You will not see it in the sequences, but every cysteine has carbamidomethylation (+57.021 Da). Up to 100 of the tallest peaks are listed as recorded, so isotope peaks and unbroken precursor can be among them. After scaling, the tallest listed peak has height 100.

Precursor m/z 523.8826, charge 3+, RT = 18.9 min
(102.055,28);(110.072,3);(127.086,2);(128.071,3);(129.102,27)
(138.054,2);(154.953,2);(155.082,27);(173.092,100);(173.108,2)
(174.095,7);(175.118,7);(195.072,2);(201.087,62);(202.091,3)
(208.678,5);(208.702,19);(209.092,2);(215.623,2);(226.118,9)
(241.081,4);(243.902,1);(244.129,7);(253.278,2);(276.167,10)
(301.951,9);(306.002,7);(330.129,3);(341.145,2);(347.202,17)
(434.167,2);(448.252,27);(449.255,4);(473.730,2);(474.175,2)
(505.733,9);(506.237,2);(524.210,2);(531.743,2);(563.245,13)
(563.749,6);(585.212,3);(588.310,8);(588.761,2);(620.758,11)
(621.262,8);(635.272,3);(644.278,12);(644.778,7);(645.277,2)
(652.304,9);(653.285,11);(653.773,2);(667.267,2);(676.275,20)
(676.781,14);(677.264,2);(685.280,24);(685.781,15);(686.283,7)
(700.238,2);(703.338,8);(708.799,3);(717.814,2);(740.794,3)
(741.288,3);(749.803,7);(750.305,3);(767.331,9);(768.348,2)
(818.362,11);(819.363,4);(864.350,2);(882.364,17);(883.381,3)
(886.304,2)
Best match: AEEDDKDDGM[Oxidation]TATR
Posterior probability: 0.99
Molecular formula: C59H96N18O30S | Calculated mass: 1568.6260 Da | Precursor neutral mass: 1568.626 Da
Marked peaks:
mz,ion
102.055,imm. E
173.092,a2
174.095,a2 13C
175.118,y1
201.087,b2
202.091,b2 13C
215.623,y4-H2O^2
244.129,internal DK
276.167,y2
330.129,b3
347.202,y3
448.252,y4
449.255,y4 13C
473.730,y9-CH4SO^2
505.733,y9^2
506.237,y9^2 13C
563.245,y10^2
563.749,y10^2 13C
588.310,y6-CH4SO
588.761,y11-CH4SO^2
620.758,y11^2
621.262,y11^2 13C
635.272,y6-NH3
652.304,y6
676.275,y12-H2O^2
676.781,y12-H2O^2 13C
685.280,y12^2
685.781,y12^2 13C
686.283,y12^2 13C2
703.338,y7-CH4SO
740.794,y13-H2O^2
749.803,y13^2
750.305,y13^2 13C
767.331,y7
818.362,y8-CH4SO
819.363,y8-CH4SO 13C
864.350,y8-H2O
882.364,y8

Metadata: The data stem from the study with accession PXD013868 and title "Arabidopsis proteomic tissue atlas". The sample was prepared from Arabidopsis thaliana. Conditions of this sample: strain: Columbia-0; genotype: wild type. The digest was prepared with trypsin. Fragmentation was carried out by HCD, with Q Exactive HF as the instrument.